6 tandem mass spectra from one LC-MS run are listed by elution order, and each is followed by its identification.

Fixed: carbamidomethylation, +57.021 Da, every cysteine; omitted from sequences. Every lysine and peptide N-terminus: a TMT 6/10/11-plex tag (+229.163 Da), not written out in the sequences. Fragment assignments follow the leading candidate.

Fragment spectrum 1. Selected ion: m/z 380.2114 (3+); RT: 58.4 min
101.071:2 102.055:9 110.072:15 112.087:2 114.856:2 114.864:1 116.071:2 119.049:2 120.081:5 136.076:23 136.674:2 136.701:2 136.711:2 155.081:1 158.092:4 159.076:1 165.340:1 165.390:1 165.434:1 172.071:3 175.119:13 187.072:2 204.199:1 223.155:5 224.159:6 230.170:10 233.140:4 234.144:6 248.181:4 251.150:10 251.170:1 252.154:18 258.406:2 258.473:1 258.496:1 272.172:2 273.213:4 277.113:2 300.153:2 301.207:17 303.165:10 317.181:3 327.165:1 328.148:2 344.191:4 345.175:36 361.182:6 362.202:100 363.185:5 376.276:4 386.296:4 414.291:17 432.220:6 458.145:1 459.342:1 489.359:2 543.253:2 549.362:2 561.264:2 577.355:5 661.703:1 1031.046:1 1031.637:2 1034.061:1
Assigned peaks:
y1	175.119
y3	361.182
y4	432.220
y5	561.264
b1	301.207
b2	414.291
b3	577.355
y1-NH3	158.092
y5-H2O	543.253
a1	273.213
a2	386.296
a3	549.362
immonium E	102.055
immonium R-NH3	112.087
immonium Y	136.076
tag ion	230.170
Possible sequences:
1. ALYEAGER picked at isotope +1 - 90%
Explained intensity: 30% | Bond coverage: 6 of 7 | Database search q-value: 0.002 | Protein's organism: Mus musculus | Stretches of unproven order: G6-E7

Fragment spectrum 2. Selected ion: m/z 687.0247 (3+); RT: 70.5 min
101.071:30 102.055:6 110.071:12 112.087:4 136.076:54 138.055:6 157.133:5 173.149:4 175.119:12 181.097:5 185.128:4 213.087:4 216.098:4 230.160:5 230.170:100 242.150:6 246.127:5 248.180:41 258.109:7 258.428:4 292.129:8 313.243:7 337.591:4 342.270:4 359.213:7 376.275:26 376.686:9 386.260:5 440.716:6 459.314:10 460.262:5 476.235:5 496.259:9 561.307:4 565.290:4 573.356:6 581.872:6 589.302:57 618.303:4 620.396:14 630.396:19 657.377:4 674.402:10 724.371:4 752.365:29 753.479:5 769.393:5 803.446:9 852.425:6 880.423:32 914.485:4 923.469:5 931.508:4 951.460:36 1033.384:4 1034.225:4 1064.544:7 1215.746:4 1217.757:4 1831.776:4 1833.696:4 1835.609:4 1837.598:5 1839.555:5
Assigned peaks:
y1	376.275
b1	359.213
b2	460.262
b3	589.302
b4	752.365
b5	880.423
b6	951.460
b7	1064.544
y2-CH4SO	459.314
y3-CH4SO	573.356
y4-CH4SO	674.402
y5-CH4SO	803.446
y6-CH4SO	931.508
a3	561.307
a4	724.371
a5	852.425
a6	923.469
immonium Q	101.071
immonium E	102.055
immonium Y	136.076
tag ion	230.170
Possible sequences:
1. ETEYQALQETNM(ox)K - 90%
Explained intensity: 60% | Bond coverage: 8 of 12 | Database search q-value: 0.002 | Protein's organism: Mus musculus | Stretches of unproven order: Q8-M12

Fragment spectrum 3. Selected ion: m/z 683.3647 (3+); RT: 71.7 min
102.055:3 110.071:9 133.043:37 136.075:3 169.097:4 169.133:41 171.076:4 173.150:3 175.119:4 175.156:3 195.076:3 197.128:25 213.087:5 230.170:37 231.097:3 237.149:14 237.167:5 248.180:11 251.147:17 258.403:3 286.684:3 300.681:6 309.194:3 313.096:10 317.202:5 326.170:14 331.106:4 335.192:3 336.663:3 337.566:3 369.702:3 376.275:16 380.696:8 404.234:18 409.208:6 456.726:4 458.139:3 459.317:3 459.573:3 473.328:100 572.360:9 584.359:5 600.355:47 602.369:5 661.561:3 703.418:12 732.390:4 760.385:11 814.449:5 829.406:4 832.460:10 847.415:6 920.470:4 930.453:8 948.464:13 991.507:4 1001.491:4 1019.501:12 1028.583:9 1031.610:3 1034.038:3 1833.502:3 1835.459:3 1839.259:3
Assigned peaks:
y1	376.275
y2	473.328
y2^2	237.167
y3	602.369
y4	703.418
y5	832.460
y7	1028.583
b1	317.202
b2	404.234
b4	600.355
b5	760.385
b6	847.415
b7	948.464
b8	1019.501
y3-H2O	584.359
y5-H2O	814.449
b6-H2O	829.406
b7-H2O	930.453
b8-H2O	1001.491
a4	572.360
a5	732.390
a7	920.470
a8	991.507
internal AP	169.097
internal PV-CO	169.133
internal PV	197.128
internal ET-H2O	213.087
internal ET	231.097
internal PVE	326.170
immonium E	102.055
immonium C(cam)	133.043
tag ion	230.170
Possible sequences:
1. SSPVCSTAPVETEPK picked at isotope +1 - 99%
Explained intensity: 75% | Bond coverage: 12 of 14 | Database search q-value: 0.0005 | Protein's organism: Mus musculus | Stretches of unproven order: P3-V4, P9-V10

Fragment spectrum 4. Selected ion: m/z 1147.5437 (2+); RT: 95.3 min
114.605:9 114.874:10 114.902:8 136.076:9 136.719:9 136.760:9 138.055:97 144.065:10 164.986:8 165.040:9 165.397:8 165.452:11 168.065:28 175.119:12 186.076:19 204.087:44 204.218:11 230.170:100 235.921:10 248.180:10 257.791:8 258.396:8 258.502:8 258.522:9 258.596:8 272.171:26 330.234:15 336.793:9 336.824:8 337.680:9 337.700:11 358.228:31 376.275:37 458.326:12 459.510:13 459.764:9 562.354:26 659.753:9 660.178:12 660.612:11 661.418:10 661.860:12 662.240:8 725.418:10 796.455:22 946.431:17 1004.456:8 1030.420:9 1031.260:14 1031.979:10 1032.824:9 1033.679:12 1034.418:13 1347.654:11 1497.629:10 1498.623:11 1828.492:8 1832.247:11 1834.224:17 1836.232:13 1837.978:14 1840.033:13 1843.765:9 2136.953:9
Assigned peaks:
y1	376.275
y2	562.354
y3	725.418
y4	796.455
b1	358.228
b7	946.431
a1	330.234
immonium Y	136.076
tag ion	230.170
Possible sequences:
1. QTGGEEDGASGYDAYWK picked at isotope +2 - 90%
Explained intensity: 27% | Bond coverage: 6 of 16 | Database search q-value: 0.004 | Protein's organism: Mus musculus | Stretches of unproven order: T2-D7, G8-D13

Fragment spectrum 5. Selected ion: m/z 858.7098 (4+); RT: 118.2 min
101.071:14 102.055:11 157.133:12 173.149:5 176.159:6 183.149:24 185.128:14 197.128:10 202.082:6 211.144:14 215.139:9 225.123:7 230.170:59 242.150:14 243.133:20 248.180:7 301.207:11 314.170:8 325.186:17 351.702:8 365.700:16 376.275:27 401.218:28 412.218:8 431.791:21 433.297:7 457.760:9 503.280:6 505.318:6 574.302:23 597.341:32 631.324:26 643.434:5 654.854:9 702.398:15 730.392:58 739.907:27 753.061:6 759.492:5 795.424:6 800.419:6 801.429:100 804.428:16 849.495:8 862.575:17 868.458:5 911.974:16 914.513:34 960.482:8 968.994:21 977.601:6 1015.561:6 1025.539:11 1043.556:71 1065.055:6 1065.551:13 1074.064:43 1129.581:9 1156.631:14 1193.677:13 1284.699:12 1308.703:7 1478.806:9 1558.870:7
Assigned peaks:
y1	376.275
y2	505.318
y3	862.575
y3^2	431.791
y4	977.601
y6	1193.677
y6^2	597.341
y7	1308.703
y7^2	654.854
y9	1478.806
y9^2	739.907
y10^2	804.428
y11^2	868.458
y12^2	911.974
y13^2	968.994
y14^2	1025.539
y15^2	1074.064
b3	574.302
b4	631.324
b5	730.392
b6	801.429
b7	914.513
b8	1043.556
b9	1156.631
b10	1284.699
y8-H2O^2	702.398
y10-H2O^2	795.424
y13-NH3^2	960.482
y15-H2O^2	1065.055
y15-NH3^2	1065.551
y16-NH3^2	1129.581
a8	1015.561
internal AL-CO	157.133
internal PL-CO	183.149
internal AL	185.128
internal NS	202.082
internal PL	211.144
internal LE-CO	215.139
internal LE-H2O	225.123
internal IQ	242.150
internal LE	243.133
internal ALE	314.170
internal PLN	325.186
internal PLNS	412.218
immonium Q	101.071
immonium E	102.055
tag ion	230.170
Possible sequences:
1. TQDGVALEIQPLNSQEGLDSEDKEK picked at isotope +1 - 99%
Explained intensity: 86% | Bond coverage: 20 of 24 | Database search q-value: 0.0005 | Protein's organism: Mus musculus | Stretches of unproven order: T1-D3, G17-L18, S20-E21

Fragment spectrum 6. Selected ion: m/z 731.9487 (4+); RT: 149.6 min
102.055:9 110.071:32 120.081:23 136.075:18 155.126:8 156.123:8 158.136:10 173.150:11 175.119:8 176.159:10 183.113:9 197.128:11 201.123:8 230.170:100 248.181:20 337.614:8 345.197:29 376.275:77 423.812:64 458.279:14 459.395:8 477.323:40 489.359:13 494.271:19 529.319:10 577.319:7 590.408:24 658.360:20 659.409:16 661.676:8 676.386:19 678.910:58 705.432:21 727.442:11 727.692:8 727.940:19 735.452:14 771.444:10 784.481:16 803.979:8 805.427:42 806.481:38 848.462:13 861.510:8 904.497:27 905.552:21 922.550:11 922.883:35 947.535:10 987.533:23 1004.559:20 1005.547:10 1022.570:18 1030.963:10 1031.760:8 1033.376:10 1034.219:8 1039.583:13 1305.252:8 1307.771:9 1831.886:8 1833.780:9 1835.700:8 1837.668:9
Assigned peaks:
y1	376.275
y3^2	423.812
y7^2	659.409
y8^2	727.940
y9^2	784.481
b1	345.197
b2	458.279
b3	529.319
b4	658.360
b5	771.444
b8^2	678.910
b9^2	735.452
b10^2	803.979
b14^2	1039.583
precursor-NH3^4	727.442
immonium E	102.055
immonium H	110.071
tag ion	230.170
precursor-NH3^4+i	727.692
Possible sequences:
1. DIAEIIKDIHNLEDIKK picked at isotope +1 - 98%
Explained intensity: 44% | Bond coverage: 10 of 16 | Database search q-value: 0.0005 | Protein's organism: Mus musculus | Stretches of unproven order: I6-D8, N11-D14, I15-K16

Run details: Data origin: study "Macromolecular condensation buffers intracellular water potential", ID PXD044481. The sample derives from Mus musculus. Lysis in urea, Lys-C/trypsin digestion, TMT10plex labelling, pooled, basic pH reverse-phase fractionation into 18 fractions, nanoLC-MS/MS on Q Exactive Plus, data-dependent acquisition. Experimental condition: material: primary lung fibroblasts; tmt channels: control, hypoosmotic, hyperosmotic, low temperature, high temperature (duplicates) mixed in one run. Enzyme used for proteolysis: trypsin. Fragmentation | HCD.